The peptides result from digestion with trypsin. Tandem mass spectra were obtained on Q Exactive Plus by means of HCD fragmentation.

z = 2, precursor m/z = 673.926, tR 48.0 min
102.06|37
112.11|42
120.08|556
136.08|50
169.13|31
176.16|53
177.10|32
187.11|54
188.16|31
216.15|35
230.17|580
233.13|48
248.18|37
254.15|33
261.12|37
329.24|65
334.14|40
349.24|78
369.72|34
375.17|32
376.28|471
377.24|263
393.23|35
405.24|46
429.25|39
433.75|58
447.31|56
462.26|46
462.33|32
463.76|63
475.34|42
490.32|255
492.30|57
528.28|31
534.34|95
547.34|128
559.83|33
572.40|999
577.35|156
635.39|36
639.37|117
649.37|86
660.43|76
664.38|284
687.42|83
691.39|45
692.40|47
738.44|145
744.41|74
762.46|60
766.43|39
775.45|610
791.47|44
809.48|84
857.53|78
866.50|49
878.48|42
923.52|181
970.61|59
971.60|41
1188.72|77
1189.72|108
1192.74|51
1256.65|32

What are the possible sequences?
  [TMT6plex]-FLGIDPVK[TMT6plex]: 99%

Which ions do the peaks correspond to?
572.40: y3; 775.45: b5; 230.17: whole tag; 120.08: immonium F; 376.28: y1; 377.24: b1; 490.32: b2; 547.34: b3; 687.42: y4; 857.53: y6; 349.24: a1; 660.43: b4; 970.61: y7; 475.34: y2; 462.33: a2

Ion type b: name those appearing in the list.
b1, b2, b3, b4 and b5.